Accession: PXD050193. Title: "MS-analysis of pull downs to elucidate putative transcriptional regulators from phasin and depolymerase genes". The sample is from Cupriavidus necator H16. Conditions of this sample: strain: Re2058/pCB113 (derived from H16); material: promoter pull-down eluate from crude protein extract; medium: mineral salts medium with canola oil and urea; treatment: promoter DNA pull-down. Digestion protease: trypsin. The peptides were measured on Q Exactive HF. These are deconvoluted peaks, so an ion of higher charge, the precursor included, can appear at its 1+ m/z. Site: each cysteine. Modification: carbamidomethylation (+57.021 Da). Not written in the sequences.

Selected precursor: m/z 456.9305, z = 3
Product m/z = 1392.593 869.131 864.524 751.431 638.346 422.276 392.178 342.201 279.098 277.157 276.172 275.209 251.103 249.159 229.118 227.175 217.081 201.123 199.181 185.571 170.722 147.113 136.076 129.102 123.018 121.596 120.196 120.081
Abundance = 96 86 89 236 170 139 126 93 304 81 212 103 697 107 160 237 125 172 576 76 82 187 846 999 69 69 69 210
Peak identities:
120.081	immonium F
129.102	y1-H2O
136.076	immonium Y
147.113	y1
199.181	a2
201.123	IS internal
217.081	SE internal
227.175	b2
229.118	ID internal
251.103	DY-CO internal
275.209	y2
276.172	FK internal
279.098	DY internal
342.201	b3
392.178	IDY internal
422.276	y3
638.346	y5
751.431	y6
864.524	y7
Peptide call: IIDYIISEFKK - 0.99
Modified residues: none; Formula: C66H105N13O18; Precursor mass error: -0.3 ppm; Explained intensity: 89%; Backbone bonds with an ion: 8 of 10; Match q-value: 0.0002; Protein: Chaperone protein DnaK (dnaK, Q0K757); Observed mass: 1367.770 Da; Order not shown by the fragments: S7-E8